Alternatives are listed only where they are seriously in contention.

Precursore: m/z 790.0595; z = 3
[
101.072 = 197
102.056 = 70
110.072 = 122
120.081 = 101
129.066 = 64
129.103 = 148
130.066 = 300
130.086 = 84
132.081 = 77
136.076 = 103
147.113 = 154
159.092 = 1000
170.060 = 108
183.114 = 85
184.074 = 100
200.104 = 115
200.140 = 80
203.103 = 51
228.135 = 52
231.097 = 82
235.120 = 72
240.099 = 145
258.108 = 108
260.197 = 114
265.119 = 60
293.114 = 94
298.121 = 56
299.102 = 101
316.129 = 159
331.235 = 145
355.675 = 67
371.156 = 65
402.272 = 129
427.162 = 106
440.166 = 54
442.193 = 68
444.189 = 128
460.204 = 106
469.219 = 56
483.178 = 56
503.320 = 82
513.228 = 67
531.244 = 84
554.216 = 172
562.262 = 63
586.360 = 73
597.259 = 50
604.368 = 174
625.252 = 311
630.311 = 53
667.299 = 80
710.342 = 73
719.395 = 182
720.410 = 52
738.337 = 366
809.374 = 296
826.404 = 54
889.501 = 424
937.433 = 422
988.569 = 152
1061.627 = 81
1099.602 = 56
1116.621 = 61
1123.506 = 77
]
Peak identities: 147.113: y1, 260.197: y2, 331.235: y3, 402.272: y4, 503.320: y5, 604.368: y6, 719.395: y7, 889.501: y9, 988.569: y10, 1116.621: y11, 554.216: b5, 625.252: b6, 738.337: b7, 809.374: b8, 937.433: b9, 469.219: b9++, 1123.506: b10, 562.262: b10++, 129.103: y1-H2O, 130.086: y1-NH3, 586.360: y6-H2O, 1099.602: y11-NH3, 597.259: a6, 710.342: a7, 200.104: int AQ, 200.140: int QV-CO, 203.103: int TT, 228.135: int QV, 240.099: int EQ-H2O, 258.108: int EQ, 298.121: int WE-H2O, 316.129: int WE, 444.189: int QWE, 483.178: int AC(+57.02)HN, 101.072: imm(Q), 102.056: imm(E), 110.072: imm(H), 159.092: imm(W)
Call: AAC(+57.02)HNALAQWEQVVADTTAALK
Conf.: 99%
Other possibilities: n/a
PTMs: carbamidomethylation on C3
Formula: C102H162N30O33S
Theoretical neutral mass: 2367.1641 Da
Mass error: -3.1 ppm
Protein match: Mitochondrial import receptor subunit tom70 (tom70, P23231)
Protein's organism: Neurospora crassa
Residues the ladder does not order: A1-N5, V14-A15

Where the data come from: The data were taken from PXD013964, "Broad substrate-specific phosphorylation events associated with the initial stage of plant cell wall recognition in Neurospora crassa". The sample was taken from Neurospora crassa. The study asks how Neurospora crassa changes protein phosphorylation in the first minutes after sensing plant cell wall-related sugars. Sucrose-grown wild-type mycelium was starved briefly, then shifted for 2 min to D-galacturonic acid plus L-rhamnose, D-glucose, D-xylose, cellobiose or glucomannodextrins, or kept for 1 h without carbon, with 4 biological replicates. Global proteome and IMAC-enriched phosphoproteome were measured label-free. Sample conditions: strain: FGSC 2489; genotype: wild type; medium: Vogel's salts, pre-grown on 2% sucrose; treatment: cellobiose; dose: 0.5%; time: 2 minute. Protein cleavage by trypsin. Tandem mass spectra were obtained on Q Exactive.